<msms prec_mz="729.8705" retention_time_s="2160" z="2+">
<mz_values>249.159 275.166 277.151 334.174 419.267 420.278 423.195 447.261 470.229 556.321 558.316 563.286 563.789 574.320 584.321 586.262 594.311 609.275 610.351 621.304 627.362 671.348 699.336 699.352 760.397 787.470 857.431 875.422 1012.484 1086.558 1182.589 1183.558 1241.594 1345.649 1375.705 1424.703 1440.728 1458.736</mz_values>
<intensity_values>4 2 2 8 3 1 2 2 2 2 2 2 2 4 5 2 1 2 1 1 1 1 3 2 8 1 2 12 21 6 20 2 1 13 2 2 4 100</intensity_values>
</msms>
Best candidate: LYGLHDWGLEGAK
Reliability: 99%
Not ruled out: none
Molecular formula: C68H99N17O19 | Mass error: -2.6 ppm | Explained intensity: 88% | Backbone bonds with an ion: 9 of 12 | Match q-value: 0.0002 | Protein: NADH-quinone oxidoreductase subunit F (nuoF, A0A0H3C9B9) | Protein positions: 15-27 | Species: Caulobacter vibrioides
Marked peaks: 249.159 a_2 | 275.166 y_3 | 277.151 b_2 | 334.174 b_3 | 419.267 a_4 | 423.195 int(GLHD) | 447.261 b_4 | 556.321 a_5 | 563.286 y_10^2 | 563.789 y_10^2+i | 574.320 y_6 | 584.321 b_5 | 621.304 b_11^2 | 671.348 a_6 | 699.352 b_6 | 760.397 y_7 | 857.431 y_8-H2O | 875.422 y_8 | 1012.484 y_9 | 1182.589 y_11 | 1241.594 b_11 | 1345.649 y_12 | 1458.736 precursor

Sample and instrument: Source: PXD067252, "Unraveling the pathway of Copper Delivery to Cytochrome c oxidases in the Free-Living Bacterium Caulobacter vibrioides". The sample was taken from Caulobacter vibrioides NA1000. Experimental condition: strain: NA1000; material: whole cells. Proteins were proteolysed with trypsin. Measured on timsTOF Pro.